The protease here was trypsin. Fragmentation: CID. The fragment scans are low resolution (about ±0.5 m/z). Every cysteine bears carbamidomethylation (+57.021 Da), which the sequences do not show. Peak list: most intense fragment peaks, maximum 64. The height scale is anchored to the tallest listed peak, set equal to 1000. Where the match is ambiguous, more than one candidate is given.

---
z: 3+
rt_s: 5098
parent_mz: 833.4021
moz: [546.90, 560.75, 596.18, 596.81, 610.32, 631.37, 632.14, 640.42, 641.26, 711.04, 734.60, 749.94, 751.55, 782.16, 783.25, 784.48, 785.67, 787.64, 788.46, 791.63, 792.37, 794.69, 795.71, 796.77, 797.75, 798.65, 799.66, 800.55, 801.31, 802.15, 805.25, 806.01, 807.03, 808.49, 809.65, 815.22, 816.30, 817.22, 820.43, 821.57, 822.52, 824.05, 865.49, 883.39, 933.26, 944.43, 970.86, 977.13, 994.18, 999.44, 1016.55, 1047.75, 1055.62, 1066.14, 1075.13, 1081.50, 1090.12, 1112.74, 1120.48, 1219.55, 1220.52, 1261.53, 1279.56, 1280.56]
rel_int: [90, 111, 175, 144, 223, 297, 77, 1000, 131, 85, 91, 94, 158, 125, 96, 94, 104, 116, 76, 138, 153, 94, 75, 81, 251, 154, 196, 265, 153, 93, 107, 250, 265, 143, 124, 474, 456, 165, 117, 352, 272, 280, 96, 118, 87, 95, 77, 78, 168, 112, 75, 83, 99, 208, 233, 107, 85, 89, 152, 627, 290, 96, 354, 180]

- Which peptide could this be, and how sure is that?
  YWYELDHIVPTSEMTMLLEK
P(correct): 99%

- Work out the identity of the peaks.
  y11^2 640.42
b9 1219.55
y14^2 815.22
y11 1279.56
b9 13C 1220.52
y18^2 1075.13
b9^2 610.32
y11 13C 1280.56
b8 1120.48
b8^2 560.75
y9 1081.50
b17^2 1055.62
y7 865.49

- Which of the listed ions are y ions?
  y7, y9, y11, y14 and y18.

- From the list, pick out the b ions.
  b8, b9 and b17.

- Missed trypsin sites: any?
  It has none.

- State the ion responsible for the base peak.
  The m/z 640.42 peak is y11^2, meaning the last 11 residues (PTSEMTMLLEK), charge 2+.